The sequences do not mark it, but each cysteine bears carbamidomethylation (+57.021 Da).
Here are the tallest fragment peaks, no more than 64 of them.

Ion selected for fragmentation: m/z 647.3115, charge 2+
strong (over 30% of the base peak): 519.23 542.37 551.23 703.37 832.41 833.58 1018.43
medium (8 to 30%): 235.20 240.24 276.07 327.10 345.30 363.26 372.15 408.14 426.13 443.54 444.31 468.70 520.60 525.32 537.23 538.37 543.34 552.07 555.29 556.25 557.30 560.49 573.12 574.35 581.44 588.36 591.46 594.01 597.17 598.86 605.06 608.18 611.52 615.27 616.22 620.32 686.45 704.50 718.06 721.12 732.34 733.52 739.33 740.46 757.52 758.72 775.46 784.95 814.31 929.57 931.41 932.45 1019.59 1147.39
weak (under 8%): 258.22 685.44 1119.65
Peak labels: 519.23 -> y4, 703.37 -> y6, 832.41 -> y7, 931.41 -> y8, 1018.43 -> y9, 1119.65 -> y10, 560.49 -> y10(2+), 363.26 -> b4, 775.46 -> b8, 615.27 -> y5-17, 685.44 -> y6-18, 551.23 -> y10-18(2+), 276.07 -> b3 or y2, 616.22 -> y5-17 M+1, 704.50 -> y6 M+1, 833.58 -> y7 M+1, 932.45 -> y8 M+1, 1019.59 -> y9 M+1
Plausible peptides:
* SSTSVEALNEKE (almost certain, 99%)
Mods: none; Molecular formula: C52H88N14O24; Calculated monoisotopic mass: 1292.6096 Da; Precursor error: -0.9 ppm; Cleavages seen: 6 of 11; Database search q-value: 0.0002

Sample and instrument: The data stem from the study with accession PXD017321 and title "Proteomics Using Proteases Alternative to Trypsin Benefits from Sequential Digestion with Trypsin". Organism(s): Schizosaccharomyces pombe OY26. Sample conditions: strain: oy26; material: whole cell lysate; extract: in-gel digest with GluC. Protein digestion was performed with Glu-C. Setup: LTQ Orbitrap Elite, CID. Fragments were measured at unit resolution, so match them within 0.5 m/z.